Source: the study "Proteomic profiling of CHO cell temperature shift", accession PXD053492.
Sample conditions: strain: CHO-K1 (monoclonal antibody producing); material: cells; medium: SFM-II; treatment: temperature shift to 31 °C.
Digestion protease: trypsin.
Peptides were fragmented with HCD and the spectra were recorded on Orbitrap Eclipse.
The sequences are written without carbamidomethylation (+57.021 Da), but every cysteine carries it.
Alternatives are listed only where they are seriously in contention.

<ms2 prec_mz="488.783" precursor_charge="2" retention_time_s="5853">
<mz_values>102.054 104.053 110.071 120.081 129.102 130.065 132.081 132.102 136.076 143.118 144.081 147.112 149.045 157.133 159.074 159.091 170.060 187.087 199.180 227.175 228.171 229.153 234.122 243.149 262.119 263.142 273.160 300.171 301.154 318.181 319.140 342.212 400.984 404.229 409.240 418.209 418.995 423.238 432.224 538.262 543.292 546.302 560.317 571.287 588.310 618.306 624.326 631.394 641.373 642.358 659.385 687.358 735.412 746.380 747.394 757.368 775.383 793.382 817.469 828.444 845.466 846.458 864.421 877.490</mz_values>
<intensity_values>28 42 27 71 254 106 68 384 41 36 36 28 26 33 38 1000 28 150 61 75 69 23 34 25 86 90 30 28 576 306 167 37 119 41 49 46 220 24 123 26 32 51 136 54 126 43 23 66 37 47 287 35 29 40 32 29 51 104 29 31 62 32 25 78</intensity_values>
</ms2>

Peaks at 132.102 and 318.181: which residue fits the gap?
Subtraction gives 186.079, which matches the residue mass of tryptophan (W) (186.079).

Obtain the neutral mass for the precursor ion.
It is 975.551 Da, since (m/z − 1.00728) × 2 gives that value.

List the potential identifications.
VKNFGIWL, 0.99

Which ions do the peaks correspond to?
imm. F 120.08
y1+ 132.10
imm. W 159.09
b2+ 228.17
internal-NF-CO 234.12
internal-NF 262.12
y2-H2O+ 300.17
y2+ 318.18
internal-NFG 319.14
b3+ 342.21
b7++ 423.24
internal-NFGI 432.22
b5+ 546.30
a6+ 631.39
b6-H2O+ 641.37
b6-NH3+ 642.36
b6+ 659.39
a7+ 817.47
b7-NH3+ 828.44
b7+ 845.47
y7+ 877.49

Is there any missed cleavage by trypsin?
1 missed: after K2.

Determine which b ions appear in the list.
b2, b3, b5, b6 and b7.